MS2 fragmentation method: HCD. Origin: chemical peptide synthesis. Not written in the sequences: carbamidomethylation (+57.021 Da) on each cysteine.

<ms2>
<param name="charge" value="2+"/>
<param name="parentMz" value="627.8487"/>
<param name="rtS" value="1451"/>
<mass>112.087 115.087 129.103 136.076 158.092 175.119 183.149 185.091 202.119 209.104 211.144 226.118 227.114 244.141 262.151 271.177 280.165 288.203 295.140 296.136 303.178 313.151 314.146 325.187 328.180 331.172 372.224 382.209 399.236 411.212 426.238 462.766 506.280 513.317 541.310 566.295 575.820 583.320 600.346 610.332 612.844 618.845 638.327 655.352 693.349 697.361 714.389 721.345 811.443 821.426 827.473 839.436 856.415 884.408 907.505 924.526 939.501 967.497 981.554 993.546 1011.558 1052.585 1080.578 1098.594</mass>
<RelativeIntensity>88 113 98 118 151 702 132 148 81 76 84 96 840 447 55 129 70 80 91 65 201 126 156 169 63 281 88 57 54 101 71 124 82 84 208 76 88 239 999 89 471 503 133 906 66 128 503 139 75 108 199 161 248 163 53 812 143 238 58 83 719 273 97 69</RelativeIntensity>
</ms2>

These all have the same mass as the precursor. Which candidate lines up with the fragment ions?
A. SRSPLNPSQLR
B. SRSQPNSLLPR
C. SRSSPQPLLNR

A
Per candidate, the matched b and y ions number 17 for A, 8 for B and 8 for C.

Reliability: 99%
Labelled peaks:
ion	m/z
y1	175.12
y2	288.20
y5	600.35
y6	714.39
y7	827.47
y8	924.53
y8 2+	462.77
y9	1011.56
y9 2+	506.28
b2	244.14
b3	331.17
b5	541.31
b6	655.35
b6 2+	328.18
b8	839.44
b9	967.50
b10	1080.58
y1-NH3	158.09
y2-NH3	271.18
y3-NH3	399.24
y5-NH3	583.32
y6-NH3	697.36
y8-NH3	907.51
y9-H2O	993.55
y10-NH3 2+	575.82
b2-NH3	227.11
b3-NH3	314.15
b5-H2O 2+	262.15
b6-NH3	638.33
b8-H2O	821.43
a3	303.18
a5	513.32
a8	811.44
a9	939.50
a10	1052.59
precursor-H2O 2+	618.85
internal-PL-CO	183.15
internal-SP	185.09
internal-PL	211.14
internal-PSQ-H2O	295.14
internal-PSQ	313.15
internal-PLN	325.19
internal-PSQL	426.24
R-NH3 immonium	112.09